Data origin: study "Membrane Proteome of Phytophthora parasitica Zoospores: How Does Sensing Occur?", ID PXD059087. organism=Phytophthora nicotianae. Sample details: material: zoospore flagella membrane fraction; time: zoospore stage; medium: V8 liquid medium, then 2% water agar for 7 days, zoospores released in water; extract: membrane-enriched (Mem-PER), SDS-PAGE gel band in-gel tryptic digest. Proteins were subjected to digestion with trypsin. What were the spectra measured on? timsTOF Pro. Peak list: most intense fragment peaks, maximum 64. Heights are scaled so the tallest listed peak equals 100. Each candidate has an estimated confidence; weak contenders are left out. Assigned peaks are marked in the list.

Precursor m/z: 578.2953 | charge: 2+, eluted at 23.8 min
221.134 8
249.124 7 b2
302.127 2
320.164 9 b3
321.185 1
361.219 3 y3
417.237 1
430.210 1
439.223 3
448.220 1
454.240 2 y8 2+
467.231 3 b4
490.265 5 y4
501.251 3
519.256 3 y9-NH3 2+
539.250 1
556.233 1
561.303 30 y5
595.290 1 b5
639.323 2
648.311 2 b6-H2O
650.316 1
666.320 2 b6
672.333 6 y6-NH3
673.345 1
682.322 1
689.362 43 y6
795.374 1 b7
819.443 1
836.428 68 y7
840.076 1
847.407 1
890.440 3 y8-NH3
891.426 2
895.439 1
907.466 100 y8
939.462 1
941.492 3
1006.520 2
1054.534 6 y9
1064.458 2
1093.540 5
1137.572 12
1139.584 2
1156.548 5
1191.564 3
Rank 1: TFAFQAEVSR
How sure: 99%
Chemical formula: C52H78N14O16
Calculated monoisotopic mass: 1154.5720 Da
Mass error: +3.5 ppm
Share of listed intensity explained: 81%
Cleavages seen: 7 of 9
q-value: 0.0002
Order taken from the database: V8-R10